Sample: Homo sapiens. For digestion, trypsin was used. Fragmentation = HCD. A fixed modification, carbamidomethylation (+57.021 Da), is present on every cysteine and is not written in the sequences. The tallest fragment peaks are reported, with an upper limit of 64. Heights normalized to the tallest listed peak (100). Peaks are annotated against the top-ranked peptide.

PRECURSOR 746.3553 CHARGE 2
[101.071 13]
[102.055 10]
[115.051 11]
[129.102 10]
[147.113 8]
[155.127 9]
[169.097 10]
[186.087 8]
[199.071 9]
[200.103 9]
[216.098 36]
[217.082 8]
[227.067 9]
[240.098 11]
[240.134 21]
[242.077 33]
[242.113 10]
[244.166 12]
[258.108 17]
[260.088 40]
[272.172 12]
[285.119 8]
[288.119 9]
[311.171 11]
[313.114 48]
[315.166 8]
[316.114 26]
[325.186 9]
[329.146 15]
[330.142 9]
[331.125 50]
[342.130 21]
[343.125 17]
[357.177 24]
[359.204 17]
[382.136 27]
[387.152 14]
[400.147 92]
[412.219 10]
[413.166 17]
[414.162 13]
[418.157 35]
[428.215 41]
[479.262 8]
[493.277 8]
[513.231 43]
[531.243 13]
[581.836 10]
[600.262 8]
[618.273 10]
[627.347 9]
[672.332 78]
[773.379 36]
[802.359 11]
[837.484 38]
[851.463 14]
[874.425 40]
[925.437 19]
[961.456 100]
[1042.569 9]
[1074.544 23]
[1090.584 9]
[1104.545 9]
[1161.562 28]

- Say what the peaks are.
  272.172 = y2, 359.204 = y3, 672.332 = y6, 773.379 = y7, 874.425 = y8, 961.456 = y9, 1074.544 = y10, 260.088 = b2, 331.125 = b3, 418.157 = b4, 531.243 = b5, 618.273 = b6, 242.077 = b2-H2O, 313.114 = b3-H2O, 400.147 = b4-H2O, 513.231 = b5-H2O, 600.262 = b6-H2O, 802.359 = b8-H2O, 199.071 = int. SE-H2O, 217.082 = int. SE, 102.055 = imm(E)

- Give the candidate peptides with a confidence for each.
  [Carbamyl]-DTASLSTTPSESPR - probable

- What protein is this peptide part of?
  Gephyrin (GPHN, Q9NQX3), residues 259 to 272.

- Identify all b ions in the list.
  b2, b3, b4, b5 and b6.

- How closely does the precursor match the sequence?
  +7.5 ppm, based on a calculated m/z of 746.3497.

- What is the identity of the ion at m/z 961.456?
  The ion observed at m/z 961.456 is y9. It represents the last 9 residues (STTPSESPR), charge 1+.